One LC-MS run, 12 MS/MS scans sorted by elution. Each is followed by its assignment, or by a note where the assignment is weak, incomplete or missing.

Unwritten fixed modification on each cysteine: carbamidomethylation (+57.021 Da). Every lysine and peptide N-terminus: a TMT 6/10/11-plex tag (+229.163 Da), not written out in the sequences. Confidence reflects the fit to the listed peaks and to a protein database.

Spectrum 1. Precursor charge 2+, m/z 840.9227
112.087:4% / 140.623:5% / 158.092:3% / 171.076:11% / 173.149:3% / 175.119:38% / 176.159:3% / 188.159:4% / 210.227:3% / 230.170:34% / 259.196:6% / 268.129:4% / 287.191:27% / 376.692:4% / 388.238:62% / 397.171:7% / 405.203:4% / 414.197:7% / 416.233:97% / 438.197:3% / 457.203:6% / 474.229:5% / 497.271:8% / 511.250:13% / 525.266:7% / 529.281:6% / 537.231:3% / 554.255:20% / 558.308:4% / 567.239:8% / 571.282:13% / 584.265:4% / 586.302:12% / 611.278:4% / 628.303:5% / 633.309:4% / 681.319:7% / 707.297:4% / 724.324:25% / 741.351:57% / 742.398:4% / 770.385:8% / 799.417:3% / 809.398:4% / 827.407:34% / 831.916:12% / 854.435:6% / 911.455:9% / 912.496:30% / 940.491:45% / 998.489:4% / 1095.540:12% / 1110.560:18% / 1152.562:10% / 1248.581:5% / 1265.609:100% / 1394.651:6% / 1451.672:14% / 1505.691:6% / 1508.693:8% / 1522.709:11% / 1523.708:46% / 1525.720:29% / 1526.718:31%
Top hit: GEP(ox)GPSGLP(ox)GPP(ox)GER
Probability: 0.75
Marked peaks: 1265.61 is y13, 416.23 is b2, 388.24 is a2, 741.35 is y7, 940.49 is b8, 175.12 is y1, 827.41 is b7, 230.17 is tag ion, 912.50 is a8, 287.19 is b1, 724.32 is y7-NH3, 554.26 is y5-NH3, 1110.56 is b10, 571.28 is y5, 831.92 is prec-H2O++, 586.30 is b4, 1095.54 is y11, 171.08 is internal-P(ox)G, 1152.56 is y12, 911.46 is y9, 770.39 is b6, 567.24 is internal-P(ox)GPP(ox)GE, 397.17 is internal-EP(ox)GP, 525.27 is internal-P(ox)GPSGL, 259.20 is a1, 1394.65 is y14, 457.20 is y4-NH3, 529.28 is b3, 854.44 is y8, 628.30 is y6, 474.23 is y4, 1248.58 is y13-NH3, 611.28 is y6-NH3, 998.49 is y10, 633.31 is y13++, 268.13 is internal-P(ox)GP, 809.40 is b7-H2O, 558.31 is a4, 112.09 is immonium R-NH3, 438.20 is internal-P(ox)GPP(ox)G, 158.09 is y1-NH3, 799.42 is a7

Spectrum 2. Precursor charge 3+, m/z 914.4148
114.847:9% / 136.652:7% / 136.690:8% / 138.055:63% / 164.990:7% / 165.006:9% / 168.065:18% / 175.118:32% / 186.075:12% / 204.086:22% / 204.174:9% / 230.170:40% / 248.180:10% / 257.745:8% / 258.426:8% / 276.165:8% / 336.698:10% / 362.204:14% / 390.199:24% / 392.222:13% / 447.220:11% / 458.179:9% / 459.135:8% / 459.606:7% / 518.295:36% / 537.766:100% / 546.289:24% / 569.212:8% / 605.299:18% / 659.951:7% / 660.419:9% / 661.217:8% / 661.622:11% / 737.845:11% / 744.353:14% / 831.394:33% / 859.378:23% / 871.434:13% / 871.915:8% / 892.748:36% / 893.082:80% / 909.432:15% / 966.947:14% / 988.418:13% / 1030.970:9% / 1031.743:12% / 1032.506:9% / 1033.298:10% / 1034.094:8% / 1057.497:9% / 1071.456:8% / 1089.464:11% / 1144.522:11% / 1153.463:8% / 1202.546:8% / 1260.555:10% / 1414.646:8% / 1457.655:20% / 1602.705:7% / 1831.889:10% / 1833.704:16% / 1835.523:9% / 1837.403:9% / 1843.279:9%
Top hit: CGVM(ox)DDETLPTSDSRPESQNTR isolated at M+1
Probability: 0.99
Molecular formula: C105[13C]4H179N32[15N]O45S2
Share of listed intensity explained: 58%
Bonds covered: 12 of 21
Organism: Mus musculus
Marked peaks: 537.77 is y9++, 893.08 is prec-CH4SO+++ isotope, 230.17 is tag ion, 892.75 is prec-CH4SO+++, 518.30 is a3, 831.39 is y7, 175.12 is y1, 390.20 is b1, 546.29 is b3, 859.38 is b6-CH4SO, 1457.66 is y13-NH3, 605.30 is y5, 909.43 is y16++, 362.20 is a1, 744.35 is b5-CH4SO, 966.95 is y17++, 988.42 is b7-CH4SO, 1089.46 is y19-NH3++, 737.85 is y13++, 447.22 is b2, 1057.50 is y9-NH3, 276.17 is y2, 1202.55 is b9-CH4SO, 1153.46 is b8, 1602.71 is b13-CH4SO

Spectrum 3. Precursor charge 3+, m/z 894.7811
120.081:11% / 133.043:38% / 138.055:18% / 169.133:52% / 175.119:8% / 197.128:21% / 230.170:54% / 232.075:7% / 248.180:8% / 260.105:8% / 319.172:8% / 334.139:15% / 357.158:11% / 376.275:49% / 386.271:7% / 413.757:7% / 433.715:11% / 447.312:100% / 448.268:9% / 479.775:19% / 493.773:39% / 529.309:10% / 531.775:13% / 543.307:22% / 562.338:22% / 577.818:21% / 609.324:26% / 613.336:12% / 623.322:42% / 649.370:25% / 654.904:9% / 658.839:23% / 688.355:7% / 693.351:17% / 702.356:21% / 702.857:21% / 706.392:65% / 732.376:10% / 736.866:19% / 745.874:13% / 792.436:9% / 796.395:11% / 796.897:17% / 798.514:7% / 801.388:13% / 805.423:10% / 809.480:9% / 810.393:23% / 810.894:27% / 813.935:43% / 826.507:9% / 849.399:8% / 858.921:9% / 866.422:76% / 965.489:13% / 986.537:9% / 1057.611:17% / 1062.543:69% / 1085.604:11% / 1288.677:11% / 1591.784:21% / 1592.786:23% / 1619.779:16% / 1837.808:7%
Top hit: RAQAGLCVCASSEPVCGSDAK isolated at M+1
Probability: 0.99
Molecular formula: C103[13C]8H187N31[15N]2O37S3
Share of listed intensity explained: 79%
Bonds covered: 16 of 20
Organism: Mus musculus
Marked peaks: 447.31 is y2, 866.42 is y6, 1062.54 is y8, 706.39 is y5, 230.17 is tag ion, 169.13 is internal-PV-CO, 376.28 is y1, 623.32 is b9++, 493.77 is b7++, 133.04 is immonium C(cam), 810.89 is b13++ isotope, 649.37 is y4, 810.39 is b13++, 658.84 is b10++, 1592.79 is a13 isotope, 543.31 is b8++, 562.34 is y3, 1591.78 is a13, 197.13 is internal-PV, 702.86 is b11++ isotope, 702.36 is b11++, 736.87 is b12-H2O++, 1057.61 is a8, 693.35 is b11-H2O++, 1619.78 is b13, 965.49 is y7, 801.39 is b13-H2O++, 745.87 is b12++, 531.78 is y8++, 357.16 is internal-PVC, 433.72 is y6++, 1085.60 is b8, 986.54 is b7, 826.51 is b6, 858.92 is b14++, 809.48 is b6-NH3, 849.40 is y6-NH3, 260.11 is internal-CV, 232.08 is internal-CA, 413.76 is b6++, 798.51 is a6, 386.27 is b1, 1837.81 is y15-H2O

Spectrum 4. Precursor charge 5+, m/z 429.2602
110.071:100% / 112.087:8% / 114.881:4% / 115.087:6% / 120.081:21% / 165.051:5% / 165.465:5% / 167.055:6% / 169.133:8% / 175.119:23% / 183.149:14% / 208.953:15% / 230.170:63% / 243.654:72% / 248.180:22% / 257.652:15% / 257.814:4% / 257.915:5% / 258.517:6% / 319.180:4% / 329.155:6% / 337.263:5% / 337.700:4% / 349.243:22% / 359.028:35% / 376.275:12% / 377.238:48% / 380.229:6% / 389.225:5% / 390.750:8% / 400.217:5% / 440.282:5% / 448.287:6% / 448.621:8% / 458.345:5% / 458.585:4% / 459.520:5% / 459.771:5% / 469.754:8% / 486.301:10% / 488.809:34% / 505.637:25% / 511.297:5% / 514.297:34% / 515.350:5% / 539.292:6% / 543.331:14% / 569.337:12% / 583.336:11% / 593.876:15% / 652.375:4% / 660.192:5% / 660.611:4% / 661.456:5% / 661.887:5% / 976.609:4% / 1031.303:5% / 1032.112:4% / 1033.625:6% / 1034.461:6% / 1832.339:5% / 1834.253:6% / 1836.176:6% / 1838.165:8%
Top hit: FHLGDRPIPVTFKR isolated at M+1
Probability: 0.99
Molecular formula: C95[13C]8H163N25[15N]2O22
Share of listed intensity explained: 59%
Bonds covered: 9 of 13
Organism: Mus musculus
Marked peaks: 110.07 is immonium H, 230.17 is tag ion, 377.24 is b1, 514.30 is b2, 488.81 is y6++, 505.64 is y11+++, 175.12 is y1, 349.24 is a1, 120.08 is immonium F, 593.88 is y8++, 257.65 is b2++, 543.33 is y12+++, 583.34 is b8++, 486.30 is a2, 448.62 is y9+++ isotope, 469.75 is b6-NH3++, 112.09 is immonium R-NH3, 390.75 is y4++, 448.29 is y9+++, 329.16 is internal-GDR, 389.23 is b8+++, 400.22 is b5++, 515.35 is y2-NH3, 440.28 is y5++, 976.61 is y6, 319.18 is b6+++

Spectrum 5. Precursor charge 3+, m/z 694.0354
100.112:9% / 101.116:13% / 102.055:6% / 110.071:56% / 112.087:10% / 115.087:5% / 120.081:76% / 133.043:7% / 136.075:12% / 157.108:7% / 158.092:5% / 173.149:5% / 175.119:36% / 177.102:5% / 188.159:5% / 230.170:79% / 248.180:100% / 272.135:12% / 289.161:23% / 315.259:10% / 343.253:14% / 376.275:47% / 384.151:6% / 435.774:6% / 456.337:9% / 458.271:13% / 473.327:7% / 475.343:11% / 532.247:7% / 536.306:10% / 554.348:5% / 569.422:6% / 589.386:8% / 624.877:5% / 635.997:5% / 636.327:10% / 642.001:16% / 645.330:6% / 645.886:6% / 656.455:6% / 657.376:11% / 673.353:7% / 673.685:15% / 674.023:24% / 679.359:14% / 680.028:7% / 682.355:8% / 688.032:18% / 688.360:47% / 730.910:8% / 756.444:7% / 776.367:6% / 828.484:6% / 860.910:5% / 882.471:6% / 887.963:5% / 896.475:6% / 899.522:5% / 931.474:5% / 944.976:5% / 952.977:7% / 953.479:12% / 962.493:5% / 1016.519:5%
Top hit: ILISLATGNREEGGENR + a sodium ion in place of a proton (+21.982 Da) (site open)
Probability: 0.40
Marked peaks: 230.17 is tag ion, 688.36 is prec-NH3+++, 175.12 is y1, 289.16 is y2, 688.03 is prec-H2O+++, 343.25 is b1, 272.14 is y2-NH3, 112.09 is immonium R-NH3, 315.26 is a1, 456.34 is b2, 157.11 is y1-H2O, 532.25 is y5, 896.48 is b15++, 656.46 is b4, 569.42 is b3, 102.06 is immonium E, 887.96 is b15-NH3++, 860.91 is y16-NH3++, 158.09 is y1-NH3, 944.98 is b16-NH3++

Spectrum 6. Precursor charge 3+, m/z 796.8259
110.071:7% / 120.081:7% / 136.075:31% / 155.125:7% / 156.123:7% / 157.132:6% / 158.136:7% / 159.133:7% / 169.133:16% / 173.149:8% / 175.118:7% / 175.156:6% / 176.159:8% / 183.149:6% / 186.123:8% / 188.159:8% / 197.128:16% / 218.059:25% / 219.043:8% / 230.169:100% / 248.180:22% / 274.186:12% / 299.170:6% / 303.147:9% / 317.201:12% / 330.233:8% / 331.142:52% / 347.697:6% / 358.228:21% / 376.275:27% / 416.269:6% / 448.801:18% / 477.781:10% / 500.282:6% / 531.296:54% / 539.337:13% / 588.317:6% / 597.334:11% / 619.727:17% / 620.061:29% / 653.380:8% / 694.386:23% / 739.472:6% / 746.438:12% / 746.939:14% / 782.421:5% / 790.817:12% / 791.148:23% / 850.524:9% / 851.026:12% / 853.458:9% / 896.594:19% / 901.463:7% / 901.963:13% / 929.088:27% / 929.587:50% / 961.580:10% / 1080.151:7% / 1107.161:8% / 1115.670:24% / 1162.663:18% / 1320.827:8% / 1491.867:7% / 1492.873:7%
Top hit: SVDGPIRLPIVDKYK isolated at M+1
Probability: 0.99
Molecular formula: C102[13C]12H190N23[15N]3O28
Share of listed intensity explained: 51%
Bonds covered: 9 of 14
Organism: Mus musculus
Marked peaks: 230.17 is tag ion, 531.30 is b3, 929.59 is y12++ isotope, 136.08 is immonium Y, 620.06 is y12+++ isotope, 929.09 is y12++, 376.28 is y1, 791.15 is prec-NH3+++ isotope, 896.59 is y3, 448.80 is y3++, 619.73 is y12+++, 746.94 is b12++ isotope, 539.34 is y2, 790.82 is prec-NH3+++, 317.20 is b1, 746.44 is b12++, 477.78 is b7++, 1320.83 is y7, 1492.87 is b12 isotope, 1491.87 is b12, 588.32 is b4, 416.27 is b2

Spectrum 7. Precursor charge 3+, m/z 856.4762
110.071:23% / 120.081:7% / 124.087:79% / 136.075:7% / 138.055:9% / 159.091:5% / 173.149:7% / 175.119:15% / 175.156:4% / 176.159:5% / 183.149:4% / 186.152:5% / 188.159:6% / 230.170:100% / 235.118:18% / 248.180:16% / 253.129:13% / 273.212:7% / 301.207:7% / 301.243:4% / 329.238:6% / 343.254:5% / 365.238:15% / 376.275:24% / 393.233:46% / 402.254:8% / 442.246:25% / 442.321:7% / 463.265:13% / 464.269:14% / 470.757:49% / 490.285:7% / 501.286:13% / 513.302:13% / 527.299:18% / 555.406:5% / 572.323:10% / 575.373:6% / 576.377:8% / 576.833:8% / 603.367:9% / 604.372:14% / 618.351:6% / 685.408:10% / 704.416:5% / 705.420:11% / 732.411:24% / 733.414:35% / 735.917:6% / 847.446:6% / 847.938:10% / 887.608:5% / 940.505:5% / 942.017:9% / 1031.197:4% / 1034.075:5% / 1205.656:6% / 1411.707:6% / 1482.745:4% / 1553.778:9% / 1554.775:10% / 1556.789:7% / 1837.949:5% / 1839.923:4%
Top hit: VGDAIPSVEVFEGEPGKK and a sodium ion in place of a proton (+21.982 Da), position not fixed by the fragments
Probability: 0.40
Marked peaks: 230.17 is tag ion, 376.28 is y1, 501.29 is b3, 685.41 is b5, 572.32 is b4, 942.02 is y13++, 120.08 is immonium F, 329.24 is b1, 735.92 is y9++, 1034.08 is y15++, 887.61 is y4, 301.24 is a1

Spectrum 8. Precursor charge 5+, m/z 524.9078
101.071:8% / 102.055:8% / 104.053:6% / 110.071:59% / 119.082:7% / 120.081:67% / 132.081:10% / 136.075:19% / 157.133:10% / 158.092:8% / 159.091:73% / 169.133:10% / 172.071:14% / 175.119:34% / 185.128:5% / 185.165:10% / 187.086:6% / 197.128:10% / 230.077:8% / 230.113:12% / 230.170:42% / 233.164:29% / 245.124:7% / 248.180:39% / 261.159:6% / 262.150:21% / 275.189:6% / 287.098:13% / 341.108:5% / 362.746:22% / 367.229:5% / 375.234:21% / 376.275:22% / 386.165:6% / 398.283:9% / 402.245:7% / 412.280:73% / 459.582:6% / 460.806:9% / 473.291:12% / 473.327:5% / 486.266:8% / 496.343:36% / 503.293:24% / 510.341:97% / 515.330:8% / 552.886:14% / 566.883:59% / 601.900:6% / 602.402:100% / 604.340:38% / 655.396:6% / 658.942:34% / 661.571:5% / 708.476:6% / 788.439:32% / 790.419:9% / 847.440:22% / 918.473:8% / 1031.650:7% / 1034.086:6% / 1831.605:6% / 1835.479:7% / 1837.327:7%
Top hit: HKVPVIALVGNDAGWTQISR isolated at M+1
Probability: 0.98
Molecular formula: C113[13C]8H197N31[15N]2O31
Share of listed intensity explained: 68%
Bonds covered: 17 of 19
Organism: Mus musculus
Marked peaks: 602.40 is b7++, 510.34 is b5++, 159.09 is immonium W, 412.28 is b3++, 110.07 is immonium H, 566.88 is b6++, 230.17 is tag ion, 604.34 is y5, 175.12 is y1, 658.94 is b8++, 503.29 is y4, 847.44 is y7, 362.75 is b2++, 262.15 is y2, 375.23 is y3, 172.07 is internal-GN, 287.10 is internal-GND, 230.11 is internal-TQ, 169.13 is internal-VP-CO, 197.13 is internal-VP, 157.13 is internal-IA-CO, 460.81 is b4++, 790.42 is y6, 486.27 is y4-NH3, 230.08 is internal-ND, 158.09 is y1-NH3, 918.47 is y8, 101.07 is immonium Q, 245.12 is y2-NH3, 708.48 is b9++, 275.19 is b3+++, 386.17 is internal-VGND, 367.23 is b1, 185.13 is internal-IA

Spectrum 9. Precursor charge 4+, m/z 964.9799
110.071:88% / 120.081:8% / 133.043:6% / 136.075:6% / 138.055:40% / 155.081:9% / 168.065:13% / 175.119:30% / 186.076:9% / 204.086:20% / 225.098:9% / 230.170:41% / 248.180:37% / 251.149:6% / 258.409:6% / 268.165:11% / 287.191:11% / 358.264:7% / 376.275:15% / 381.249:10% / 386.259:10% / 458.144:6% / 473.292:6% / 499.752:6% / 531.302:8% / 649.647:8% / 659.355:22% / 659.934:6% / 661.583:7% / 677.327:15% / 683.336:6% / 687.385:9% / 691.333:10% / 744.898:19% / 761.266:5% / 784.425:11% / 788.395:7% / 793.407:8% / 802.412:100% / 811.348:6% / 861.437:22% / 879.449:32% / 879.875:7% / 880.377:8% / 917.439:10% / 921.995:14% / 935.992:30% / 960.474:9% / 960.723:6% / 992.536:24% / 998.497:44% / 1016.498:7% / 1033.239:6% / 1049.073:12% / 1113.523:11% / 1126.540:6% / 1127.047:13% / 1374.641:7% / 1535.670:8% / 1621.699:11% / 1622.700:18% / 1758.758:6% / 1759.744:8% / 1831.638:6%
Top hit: GVSADEEVKDDPGILIHSCNFDHGLCGWIR isolated at M+2
Probability: 0.99
Molecular formula: C162[13C]8H262N44[15N]2O52S2
Share of listed intensity explained: 73%
Bonds covered: 22 of 29
Organism: Mus musculus
Marked peaks: 802.41 is b11++, 110.07 is immonium H, 998.50 is y8, 230.17 is tag ion, 879.45 is b13++, 175.12 is y1, 935.99 is b14++, 992.54 is b15++, 861.44 is y7, 659.36 is b5, 744.90 is b10++, 1622.70 is y13 isotope, 1127.05 is y19++ isotope, 1049.07 is b16++, 1113.52 is y9, 1621.70 is y13, 287.19 is b1, 268.17 is internal-PGI, 386.26 is b2, 917.44 is b7, 691.33 is y5, 381.25 is internal-PGIL, 225.10 is internal-HS, 155.08 is internal-PG, 687.39 is b9++, 880.38 is y14++ isotope, 120.08 is immonium F, 531.30 is y4, 793.41 is b11-H2O++, 788.40 is b6, 879.88 is y14++, 1374.64 is y11, 358.26 is a2, 1016.50 is b8, 1758.76 is y14, 133.04 is immonium C(cam), 1126.54 is y19++, 811.35 is y13++, 499.75 is y8++, 473.29 is b3, 251.15 is internal-IH

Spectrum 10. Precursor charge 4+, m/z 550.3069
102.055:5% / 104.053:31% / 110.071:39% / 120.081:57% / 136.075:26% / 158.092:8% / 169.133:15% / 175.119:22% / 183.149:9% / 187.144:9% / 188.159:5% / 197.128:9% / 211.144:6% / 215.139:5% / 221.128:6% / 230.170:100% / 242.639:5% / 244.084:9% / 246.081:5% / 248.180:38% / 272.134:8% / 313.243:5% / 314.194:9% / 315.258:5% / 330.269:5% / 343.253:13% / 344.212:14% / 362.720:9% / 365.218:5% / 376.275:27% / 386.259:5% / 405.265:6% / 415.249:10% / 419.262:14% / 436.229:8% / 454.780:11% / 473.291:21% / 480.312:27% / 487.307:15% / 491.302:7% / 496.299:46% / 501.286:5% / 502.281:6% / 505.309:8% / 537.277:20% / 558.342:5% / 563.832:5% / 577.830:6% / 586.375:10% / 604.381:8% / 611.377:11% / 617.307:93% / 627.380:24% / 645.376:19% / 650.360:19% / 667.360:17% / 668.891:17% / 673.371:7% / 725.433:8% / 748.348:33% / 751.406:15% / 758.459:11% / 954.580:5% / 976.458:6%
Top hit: NASDMIDKLTLTFNR isolated at M+1
Probability: 0.99
Molecular formula: C90[13C]8H163N23[15N]2O29S
Share of listed intensity explained: 50%
Bonds covered: 13 of 14
Organism: Mus musculus
Marked peaks: 230.17 is tag ion, 617.31 is b4, 120.08 is immonium F, 748.35 is b5, 104.05 is immonium M, 175.12 is y1, 537.28 is y4, 650.36 is y5, 667.36 is b8++, 668.89 is y9++, 751.41 is y6, 344.21 is b1, 611.38 is y8++, 586.38 is internal-IDK, 415.25 is b2, 158.09 is y1-NH3, 436.23 is y3, 272.13 is y2-NH3, 725.43 is y10++, 976.46 is b7, 502.28 is b3

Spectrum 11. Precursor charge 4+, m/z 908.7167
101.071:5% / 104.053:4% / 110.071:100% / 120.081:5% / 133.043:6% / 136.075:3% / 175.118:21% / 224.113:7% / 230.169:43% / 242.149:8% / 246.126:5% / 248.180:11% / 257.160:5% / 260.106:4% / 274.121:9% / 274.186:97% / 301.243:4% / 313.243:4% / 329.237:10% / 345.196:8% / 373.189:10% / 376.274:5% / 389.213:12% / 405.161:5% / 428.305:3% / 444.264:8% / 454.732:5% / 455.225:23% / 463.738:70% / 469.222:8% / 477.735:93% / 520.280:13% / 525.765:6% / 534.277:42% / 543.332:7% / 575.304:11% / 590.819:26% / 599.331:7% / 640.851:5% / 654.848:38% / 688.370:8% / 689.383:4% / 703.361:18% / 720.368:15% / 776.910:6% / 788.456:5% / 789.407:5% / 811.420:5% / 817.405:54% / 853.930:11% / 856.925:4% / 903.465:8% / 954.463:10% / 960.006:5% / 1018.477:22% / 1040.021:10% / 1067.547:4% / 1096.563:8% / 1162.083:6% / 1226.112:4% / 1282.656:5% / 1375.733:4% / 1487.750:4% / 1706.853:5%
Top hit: DVMQNHLLQMLCLVAMEKPATTGSDDVR isolated at M+1
Probability: 0.99
Molecular formula: C148[13C]8H262N40[15N]2O48S4
Share of listed intensity explained: 81%
Bonds covered: 19 of 27
Organism: Mus musculus
Marked peaks: 110.07 is immonium H, 274.19 is y2, 477.74 is b6++, 817.41 is b5, 230.17 is tag ion, 534.28 is b7++, 654.85 is b9++, 590.82 is b8++, 1018.48 is y10, 175.12 is y1, 703.36 is b4, 720.37 is b10++, 389.21 is y3, 853.93 is y14++, 575.30 is b3, 373.19 is internal-LQM, 1040.02 is y17++, 954.46 is b6, 274.12 is internal-LC, 242.15 is internal-LQ, 1096.56 is y18++, 469.22 is b6-NH3++, 688.37 is y11++, 444.26 is b2, 903.47 is y15++, 345.20 is b1, 133.04 is immonium C(cam), 525.77 is b7-NH3++, 776.91 is b11++, 1162.08 is y19++, 789.41 is a5, 101.07 is immonium Q, 1706.85 is y14, 257.16 is y2-NH3, 960.01 is y16++, 246.13 is internal-LC-CO, 1282.66 is y21++, 405.16 is internal-MLC, 856.93 is b12++, 1226.11 is y20++, 689.38 is internal-AMEK, 1067.55 is b7, 104.05 is immonium M, 260.11 is internal-MQ, 1487.75 is y12-NH3, 1375.73 is y11

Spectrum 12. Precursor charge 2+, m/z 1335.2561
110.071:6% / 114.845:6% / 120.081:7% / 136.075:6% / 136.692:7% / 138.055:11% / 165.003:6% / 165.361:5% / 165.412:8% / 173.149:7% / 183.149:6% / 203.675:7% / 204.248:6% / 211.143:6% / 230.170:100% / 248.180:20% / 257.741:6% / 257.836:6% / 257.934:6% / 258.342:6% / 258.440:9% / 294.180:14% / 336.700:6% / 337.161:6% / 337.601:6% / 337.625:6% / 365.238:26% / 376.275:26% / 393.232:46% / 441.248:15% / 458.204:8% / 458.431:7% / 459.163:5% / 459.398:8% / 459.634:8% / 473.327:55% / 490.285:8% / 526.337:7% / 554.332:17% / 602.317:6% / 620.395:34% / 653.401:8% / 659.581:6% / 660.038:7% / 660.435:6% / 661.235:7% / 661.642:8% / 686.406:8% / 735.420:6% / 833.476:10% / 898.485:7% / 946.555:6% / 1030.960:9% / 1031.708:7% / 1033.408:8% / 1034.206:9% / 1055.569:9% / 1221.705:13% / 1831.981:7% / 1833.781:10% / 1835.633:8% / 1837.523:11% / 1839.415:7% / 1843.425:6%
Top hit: YPPVFLVSSLDPLLYDFPK isolated at M+1
Probability: 0.99
Molecular formula: C126[13C]8H200N22[15N]2O32
Share of listed intensity explained: 56%
Bonds covered: 11 of 18
Marked peaks: 230.17 is tag ion, 473.33 is y2, 393.23 is b1, 620.40 is y3, 376.28 is y1, 365.24 is a1, 554.33 is internal-PPVFL, 441.25 is internal-PPVF, 294.18 is internal-PPV, 1221.71 is y8, 833.48 is b5, 653.40 is internal-PPVFLV, 686.41 is b4, 490.29 is b2, 120.08 is immonium F, 898.49 is y5, 735.42 is y4, 136.08 is immonium Y, 602.32 is internal-PLLYD, 946.56 is b6

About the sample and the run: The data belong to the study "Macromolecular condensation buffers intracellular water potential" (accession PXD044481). The sample was prepared from Mus musculus. Lysis in urea, Lys-C/trypsin digestion, TMT10plex labelling, pooled, basic pH reverse-phase fractionation into 18 fractions, nanoLC-MS/MS on Q Exactive Plus, data-dependent acquisition. Sample conditions: material: primary lung fibroblasts; tmt channels: control, hypoosmotic, hyperosmotic, low temperature, high temperature (duplicates) mixed in one run. The digesting enzyme was trypsin. The fragments were produced by HCD.